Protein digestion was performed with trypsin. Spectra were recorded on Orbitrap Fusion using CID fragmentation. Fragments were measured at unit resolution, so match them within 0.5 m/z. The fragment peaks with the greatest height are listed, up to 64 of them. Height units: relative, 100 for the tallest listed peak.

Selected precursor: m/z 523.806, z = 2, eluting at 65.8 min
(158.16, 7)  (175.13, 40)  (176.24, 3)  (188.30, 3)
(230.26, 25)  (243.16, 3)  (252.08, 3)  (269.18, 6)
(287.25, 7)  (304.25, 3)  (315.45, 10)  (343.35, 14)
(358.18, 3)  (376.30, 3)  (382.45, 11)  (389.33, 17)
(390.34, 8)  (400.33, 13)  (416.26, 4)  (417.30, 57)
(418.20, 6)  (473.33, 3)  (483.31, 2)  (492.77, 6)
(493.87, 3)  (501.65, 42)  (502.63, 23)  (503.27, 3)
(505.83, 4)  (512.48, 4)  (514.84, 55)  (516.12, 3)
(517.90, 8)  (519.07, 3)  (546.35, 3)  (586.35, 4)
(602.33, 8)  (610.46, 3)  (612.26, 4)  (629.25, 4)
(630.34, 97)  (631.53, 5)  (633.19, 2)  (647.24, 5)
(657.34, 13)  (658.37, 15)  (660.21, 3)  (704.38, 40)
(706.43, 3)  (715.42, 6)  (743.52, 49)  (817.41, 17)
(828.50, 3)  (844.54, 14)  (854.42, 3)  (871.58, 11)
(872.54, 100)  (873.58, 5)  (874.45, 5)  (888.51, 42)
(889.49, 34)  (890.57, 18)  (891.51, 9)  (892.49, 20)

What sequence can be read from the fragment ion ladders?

Precursor m/z = 523.806, charge = 2+, neutral mass = 1045.597 Da.

y series, reading in from the C-terminus, initial value water plus a proton (19.018):
y1 175.13: +156.11 = R
y2 304.25: +129.12 = E
y3 417.30: +113.05 = L/I
y4 546.35: +129.05 = E
y6 704.38: +158.03 = possibly A + S, or G + T (order not shown)
End of the y ladder to MH+: 342.22 = L/I with the terminal +229.16

b series, read from the N-terminus, beginning at a proton (1.007):
b1 343.35: +342.34 = L/I with the terminal +229.16
b2 400.33: +56.98 = G
b4 630.34: +230.01 = possibly D + D, or E + T, or M + V (order not shown)
b5 743.52: +113.18 = L/I
b6 872.54: +129.02 = E
Delta mass, final b ion to full peptide (MH+ minus water): 156.05 = R

Across the two ladders, b 400.33 to the complement of y 546.35: 100.93 = T

The spectrum matches (tmt)-LGTELER, whose calculated mass is 1045.597 Da. The mass differences alone cannot distinguish L from I.

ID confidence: confident, 99%
Peak labels: 872.54 is b6, 630.34 is b4, 417.30 is y3, 514.84 is precursor-H2O^2, 743.52 is b5, 175.13 is y1, 704.38 is y6, 844.54 is a6, 343.35 is b1, 400.33 is b2, 382.45 is b2-H2O, 315.45 is a1 or y5-H2O^2, 287.25 is y2-NH3, 158.16 is y1-NH3, 418.20 is y3 isotope, 631.53 is b4 isotope, 873.58 is b6 isotope, 546.35 is y4, 304.25 is y2, 473.33 is a3, 483.31 is b3-H2O